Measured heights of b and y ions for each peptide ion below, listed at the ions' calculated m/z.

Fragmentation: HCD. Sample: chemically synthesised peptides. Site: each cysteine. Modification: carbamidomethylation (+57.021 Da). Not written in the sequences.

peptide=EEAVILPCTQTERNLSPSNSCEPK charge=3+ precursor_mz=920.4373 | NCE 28
(1052.973, 100%) [y18++] (1109.515, 42%) [y19++]
(1166.057, 35%) [y20++] (330.130, 19%) [b3+]
(429.198, 15%) [b4+] (542.282, 11%) [b5+]
(918.399, 7%) [y8+] (1215.591, 7%) [y21++]
(259.092, 7%) [b2+] (244.166, 7%) [y2+]
(1251.110, 5%) [y22++] (1005.431, 4%) [y9+]
(655.366, 3%) [b6+] (924.431, 2%) [y16++]
(1004.447, 2%) [y17++] (459.703, 1%) [y8++]
(620.271, 1%) [y5+] (921.457, 1%) [b16++]
(873.907, 1%) [y15++] (734.314, 1%) [y6+]
(533.239, 1%) [y4+] (694.833, 1%) [y12++]
(1232.558, 1%) [y11+] (1118.515, 1%) [y10+]
(821.346, 1%) [y7+] (759.354, 1%) [y13++]
(147.113, 1%) [y1+] (809.878, 1%) [y14++]
(373.208, 1%) [y3+]

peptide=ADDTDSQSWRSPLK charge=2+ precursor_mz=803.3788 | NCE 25
(710.347, 100%) [y12++] (652.833, 60%) [y11++]
(544.796, 58%) [y9++] (873.494, 25%) [y7+]
(1088.585, 23%) [y9+] (147.113, 22%) [y1+]
(357.250, 17%) [y3+] (444.282, 17%) [y4+]
(518.173, 15%) [b5+] (600.383, 14%) [y5+]
(1459.645, 13%) [b13+] (1249.508, 12%) [b11+]
(1162.476, 11%) [b10+] (403.146, 10%) [b4+]
(1203.612, 10%) [y10+] (302.098, 9%) [b3+]
(730.326, 8%) [b13++] (602.309, 8%) [y10++]
(733.263, 5%) [b7+] (767.860, 5%) [y13++]
(187.071, 4%) [b2+] (1001.553, 4%) [y8+]
(605.205, 4%) [b6+] (625.258, 4%) [b11++]

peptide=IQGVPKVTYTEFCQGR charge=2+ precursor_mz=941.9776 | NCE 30
(1485.715, 100%) [y12+] (743.361, 87%) [y12++]
(299.171, 70%) [b3+] (1161.499, 39%) [y9+]
(242.150, 34%) [b2+] (398.240, 24%) [b4+]
(1260.568, 23%) [y10+] (1060.452, 15%) [y8+]
(897.388, 14%) [y7+] (885.436, 11%) [y15++]
(821.406, 10%) [y14++] (667.298, 8%) [y5+]
(722.456, 8%) [b7+] (1388.663, 4%) [y11+]
(1641.805, 3%) [y14+] (495.293, 3%) [b5+]
(796.341, 2%) [y6+]

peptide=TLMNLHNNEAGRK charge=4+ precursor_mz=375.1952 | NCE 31
(463.234, 100%) [y8++] (576.797, 72%) [y10++]
(788.401, 66%) [y7+] (431.272, 60%) [y4+]
(360.235, 35%) [y3+] (642.317, 34%) [y11++]
(519.776, 30%) [y9++] (674.358, 29%) [y6+]
(147.113, 24%) [y1+] (215.139, 24%) [b2+]
(925.460, 20%) [y8+] (216.140, 19%) [y4++]
(560.315, 11%) [y5+] (569.769, 7%) [b10++]
(428.547, 6%) [y11+++] (394.704, 5%) [y7++]
(303.214, 4%) [y2+] (451.223, 4%) [b12+++]
(466.242, 3%) [y12+++] (460.222, 3%) [b4+]

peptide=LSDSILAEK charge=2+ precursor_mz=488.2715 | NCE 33
(862.452, 100%) [y8+] (775.420, 60%) [y7+]
(347.193, 45%) [y3+] (460.277, 43%) [y4+]
(660.393, 30%) [y6+] (201.123, 28%) [b2+]
(276.155, 17%) [y2+] (316.150, 17%) [b3+]
(403.182, 14%) [b4+] (573.361, 11%) [y5+]
(147.113, 11%) [y1+] (516.266, 6%) [b5+]
(431.729, 1%) [y8++]

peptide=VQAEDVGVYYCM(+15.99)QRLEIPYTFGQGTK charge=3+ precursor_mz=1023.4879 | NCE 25
(1214.077, 100%) [y20++] (228.134, 68%) [b2+]
(1421.165, 61%) [y24++] (1136.032, 56%) [y18++]
(998.494, 38%) [y9+] (1321.125, 25%) [y22++]
(299.171, 22%) [b3+] (1054.501, 22%) [y17++]
(1263.611, 19%) [y21++] (543.241, 18%) [b5+]
(1385.646, 16%) [y23++] (1185.567, 16%) [y19++]
(972.969, 12%) [y16++] (642.309, 12%) [b6+]
(798.399, 11%) [b8+] (428.214, 9%) [b4+]
(699.331, 8%) [b7+] (1111.578, 6%) [y10+]
(490.262, 6%) [y5+] (738.378, 5%) [y7+]
(305.182, 5%) [y3+] (499.751, 4%) [y9++]
(819.436, 4%) [y14++] (1290.101, 4%) [b21++]
(961.463, 4%) [b9+] (637.330, 3%) [y6+]
(755.407, 3%) [y13++] (979.443, 3%) [b16++]
(1240.621, 2%) [y11+] (1035.985, 2%) [b17++]
(892.954, 2%) [y15++] (147.113, 2%) [y1+]

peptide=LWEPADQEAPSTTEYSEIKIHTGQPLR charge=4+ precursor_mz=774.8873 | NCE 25
(1029.037, 100%) [y18++] (300.171, 78%) [b2+]
(890.112, 67%) [y24+++] (686.360, 44%) [y18+++]
(429.213, 32%) [b3+] (1064.555, 25%) [y19++]
(771.425, 25%) [y13++] (886.471, 18%) [y15++]
(808.442, 15%) [y7+] (980.510, 15%) [y17++]
(689.894, 14%) [y12++] (969.431, 12%) [b8+]
(936.994, 11%) [y16++] (840.389, 11%) [b7+]
(1040.468, 11%) [b9+] (835.947, 10%) [y14++]
(1129.077, 10%) [y20++] (671.383, 9%) [y6+]
(921.526, 7%) [y8+] (710.039, 7%) [y19+++]
(1049.621, 6%) [y9+] (581.856, 6%) [y10++]
(175.119, 6%) [y1+] (570.336, 6%) [y5+]
(933.126, 5%) [y25+++] (712.330, 5%) [b6+]
(385.256, 5%) [y3+] (1250.619, 5%) [y22++]
(597.303, 5%) [b5+] (525.314, 5%) [y9++]
(646.378, 4%) [y11++] (514.619, 3%) [y13+++]
(591.316, 3%) [y15+++] (404.725, 3%) [y7++]
(624.999, 2%) [y16+++] (1378.780, 2%) [y12+]
(1162.705, 2%) [y10+] (753.053, 2%) [y20+++]
(1193.106, 2%) [y21++] (513.314, 1%) [y4+]
(834.082, 1%) [y22+++] (526.266, 1%) [b4+]

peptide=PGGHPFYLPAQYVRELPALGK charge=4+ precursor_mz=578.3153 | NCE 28
(721.412, 100%) [y13++] (378.677, 33%) [b7++]
(481.277, 25%) [y13+++] (654.700, 21%) [y17+++]
(859.485, 21%) [y15++] (349.162, 20%) [b4+]
(756.346, 16%) [b7+] (297.145, 16%) [b6++]
(435.219, 13%) [b8++] (777.954, 12%) [y14++]
(738.400, 11%) [y20+++] (869.430, 9%) [b8+]
(672.885, 9%) [y12++] (204.134, 6%) [y2+]
(593.283, 5%) [b6+] (485.308, 4%) [y5+]
(637.367, 4%) [y11++] (997.518, 4%) [b18++]
(518.972, 3%) [y14+++] (933.020, 3%) [y16++]
(147.113, 3%) [y1+] (981.546, 3%) [y17++]
(573.326, 3%) [y15+++] (573.338, 3%) [y10++]
(317.218, 2%) [y3+] (913.473, 2%) [b16++]
(571.623, 2%) [b15+++] (856.931, 1%) [b15++]
(446.215, 1%) [b5+] (483.745, 1%) [b9++]
(665.348, 1%) [b18+++] (583.293, 1%) [b11++]
(700.386, 1%) [y18+++] (1145.668, 1%) [y10+]
(609.318, 1%) [b16+++] (175.085, 1%) [b4++]
(727.435, 1%) [y7+] (719.393, 1%) [y19+++]
(155.081, 1%) [b2+] (641.669, 1%) [b17+++]
(212.103, 1%) [b3+]

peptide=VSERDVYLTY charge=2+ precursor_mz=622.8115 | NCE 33
(849.410, 100%) [b7+] (962.494, 81%) [b8+]
(283.129, 71%) [y2+] (182.081, 67%) [y1+]
(686.347, 31%) [b6+] (1063.542, 19%) [b9+]
(587.278, 19%) [b5+] (658.345, 11%) [y5+]
(532.275, 9%) [b9++] (472.251, 4%) [b4+]
(1145.547, 3%) [y9+] (1058.515, 2%) [y8+]
(396.213, 2%) [y3+] (425.209, 2%) [b7++]
(187.108, 1%) [b2+] (343.677, 1%) [b6++]

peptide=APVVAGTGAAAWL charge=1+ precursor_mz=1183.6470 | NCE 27
(866.473, 100%) [b11+] (795.436, 99%) [b10+]
(724.399, 73%) [b9+] (1052.552, 42%) [b12+]
(367.234, 33%) [b4+] (653.362, 32%) [b8+]
(438.271, 30%) [b5+] (596.340, 24%) [b7+]
(746.383, 20%) [y8+] (495.293, 14%) [b6+]
(817.420, 13%) [y9+] (268.166, 12%) [b3+]
(318.181, 7%) [y2+] (689.362, 7%) [y7+]
(916.489, 7%) [y10+] (389.218, 3%) [y3+]
(169.097, 3%) [b2+] (460.255, 3%) [y4+]
(588.314, 2%) [y6+] (1112.610, 2%) [y12+]
(531.293, 1%) [y5+]